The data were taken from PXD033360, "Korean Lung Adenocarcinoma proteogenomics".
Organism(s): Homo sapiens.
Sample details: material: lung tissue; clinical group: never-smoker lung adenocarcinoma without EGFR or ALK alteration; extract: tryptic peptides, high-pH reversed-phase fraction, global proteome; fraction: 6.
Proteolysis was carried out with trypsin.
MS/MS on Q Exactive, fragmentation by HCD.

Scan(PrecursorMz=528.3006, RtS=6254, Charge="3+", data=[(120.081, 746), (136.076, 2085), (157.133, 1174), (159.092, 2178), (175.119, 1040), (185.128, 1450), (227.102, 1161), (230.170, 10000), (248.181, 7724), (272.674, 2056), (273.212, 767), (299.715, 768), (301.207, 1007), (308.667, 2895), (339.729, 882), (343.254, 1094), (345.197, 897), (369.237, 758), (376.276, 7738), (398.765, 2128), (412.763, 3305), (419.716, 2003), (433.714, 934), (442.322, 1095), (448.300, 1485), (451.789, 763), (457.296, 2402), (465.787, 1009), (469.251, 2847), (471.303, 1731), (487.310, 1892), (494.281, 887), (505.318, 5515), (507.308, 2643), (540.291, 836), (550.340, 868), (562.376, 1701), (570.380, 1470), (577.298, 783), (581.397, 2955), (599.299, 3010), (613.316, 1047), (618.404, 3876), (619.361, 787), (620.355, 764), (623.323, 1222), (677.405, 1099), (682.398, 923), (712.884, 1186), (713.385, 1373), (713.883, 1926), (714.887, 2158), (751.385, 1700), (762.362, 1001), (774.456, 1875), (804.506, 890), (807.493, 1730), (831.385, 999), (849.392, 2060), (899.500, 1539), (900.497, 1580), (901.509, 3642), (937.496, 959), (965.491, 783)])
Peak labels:
230.170,intact tag
376.276,y1
505.318,y2
618.404,y3
599.299,b3-NH3
308.667,b3^2
136.076,Y immonium
849.392,b5-NH3
487.310,y2-H2O
762.362,b4-NH3
937.496,a6
433.714,b5^2
345.197,b1
804.506,y5
965.491,b6
Peptide matches:
1) [TMT6plex]-DRDYSVLEK[TMT6plex] [secure, 99%]
Modified residues: a TMT 6/10/11-plex tag on the N-terminus and a TMT 6/10/11-plex tag on K9
Chemical formula: C64[13C]8H117N15[15N]2O22
Calculated monoisotopic mass: 1581.8768 Da
Mass error: +2.0 ppm
Protein: E3 ubiquitin-protein ligase RBBP6 (RBBP6, Q7Z6E9)
Location: 1405-1413
Species: Homo sapiens